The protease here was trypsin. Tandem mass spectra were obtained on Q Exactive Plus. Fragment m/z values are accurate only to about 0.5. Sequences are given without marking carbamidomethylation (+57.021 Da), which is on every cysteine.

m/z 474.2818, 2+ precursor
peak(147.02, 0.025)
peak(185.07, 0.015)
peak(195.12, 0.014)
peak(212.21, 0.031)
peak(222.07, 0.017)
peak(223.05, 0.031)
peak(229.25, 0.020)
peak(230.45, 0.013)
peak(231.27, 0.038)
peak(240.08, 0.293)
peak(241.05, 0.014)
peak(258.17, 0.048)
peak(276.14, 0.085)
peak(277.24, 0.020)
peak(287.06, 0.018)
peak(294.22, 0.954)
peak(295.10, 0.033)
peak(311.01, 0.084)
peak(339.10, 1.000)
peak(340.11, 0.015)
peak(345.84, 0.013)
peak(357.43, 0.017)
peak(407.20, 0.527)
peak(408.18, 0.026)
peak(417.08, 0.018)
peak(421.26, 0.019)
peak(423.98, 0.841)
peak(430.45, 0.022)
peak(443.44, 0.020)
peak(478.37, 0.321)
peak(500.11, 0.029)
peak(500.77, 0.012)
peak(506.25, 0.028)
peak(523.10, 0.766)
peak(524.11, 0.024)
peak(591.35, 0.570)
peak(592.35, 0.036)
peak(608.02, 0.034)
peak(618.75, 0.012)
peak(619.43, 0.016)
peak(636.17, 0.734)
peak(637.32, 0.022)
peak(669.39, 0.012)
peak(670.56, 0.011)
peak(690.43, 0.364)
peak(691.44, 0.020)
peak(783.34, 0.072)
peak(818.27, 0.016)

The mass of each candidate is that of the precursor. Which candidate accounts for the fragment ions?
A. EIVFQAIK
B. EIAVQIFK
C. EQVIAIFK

Option C. Match counts for b and y ions: 3 for A, 4 for B and 11 for C.

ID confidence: secure, 99%
Assignments:
y(1) 147.02
y(2) 294.22
y(3) 407.20
y(4) 478.37
y(5) 591.35
y(6) 690.43
b(2) 258.17
y(2)-H2O 276.14
b(2)-H2O 240.08
b(3)-H2O 339.10
b(7)-H2O 783.34
y(3) M+1 408.18
y(5) M+1 592.35
y(6) M+1 691.44